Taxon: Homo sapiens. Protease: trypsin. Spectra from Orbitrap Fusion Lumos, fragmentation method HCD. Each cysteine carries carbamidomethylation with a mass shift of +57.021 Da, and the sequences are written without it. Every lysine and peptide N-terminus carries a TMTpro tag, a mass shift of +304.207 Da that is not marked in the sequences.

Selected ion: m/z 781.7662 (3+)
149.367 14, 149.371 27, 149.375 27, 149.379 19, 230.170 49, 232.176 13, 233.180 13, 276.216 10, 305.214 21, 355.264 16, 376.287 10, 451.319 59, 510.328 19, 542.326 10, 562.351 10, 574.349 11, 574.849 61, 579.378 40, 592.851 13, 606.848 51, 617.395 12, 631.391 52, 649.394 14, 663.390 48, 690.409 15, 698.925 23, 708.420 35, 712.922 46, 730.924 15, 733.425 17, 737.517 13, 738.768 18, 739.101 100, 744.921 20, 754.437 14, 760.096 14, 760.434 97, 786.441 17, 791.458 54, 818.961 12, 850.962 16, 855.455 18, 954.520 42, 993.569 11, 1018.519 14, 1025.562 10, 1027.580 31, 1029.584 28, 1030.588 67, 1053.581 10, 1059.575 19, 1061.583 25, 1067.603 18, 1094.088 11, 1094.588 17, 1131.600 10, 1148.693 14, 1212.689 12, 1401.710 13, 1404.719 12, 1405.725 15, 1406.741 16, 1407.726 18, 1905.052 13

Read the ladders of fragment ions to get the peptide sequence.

Precursor (3+) at m/z 781.7662: neutral mass 2342.277 Da.

For the y series, read from the C-terminus and start from water plus a proton (19.018):
y1 451.319: +432.301 = K(+304.21)
y2 579.378: +128.059 = Q
y3 708.420: +129.042 = E
y4 855.455: +147.035 = M(+15.99)
y5 1018.519: +163.064 = Y
y6 1131.600: +113.081 = L/I
Mass difference, last y ion to MH+: 1211.68 = a gap of unknown composition

b ladder as read from the N-terminus, with a proton (1.007) as the base:
b1 737.517: +736.510 = K(+304.21) with the terminal +304.21
b 1212.689: +475.172 = a gap of unknown composition

So far the sequence reads K<gap 475.172>LYM[+15.9949]EQK, with masses in place of the unread parts. L = Leu or Ile.

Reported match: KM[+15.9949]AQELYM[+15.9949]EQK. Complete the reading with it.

The gap of 475.172 is M[+15.9949]AQE, calculated 475.174.
Peptide mass: 2342.280 Da (calculated).

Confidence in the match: high, 99%
Annotation: 451.319 [y1 +K], 579.378 [y2 +Q], 708.420 [y3 +E], 855.455 [y4 +M[+15.9949]], 1018.519 [y5 +Y], 1131.600 [y6 +L], 737.517 [b1 +K], 542.326 [b4^2 +M[+15.9949]AQ], 1212.689 [b5 +E], 606.848 [b5^2], 663.390 [b6^2 +L], 744.921 [b7^2 +Y], 562.351 [y2-17], 690.409 [y3-18], 791.458 [y4-64], 954.520 [y5-64], 1067.603 [y6-64], 1148.693 [b5-64], 760.434 [precursor-64^3], 305.214 [intact tag]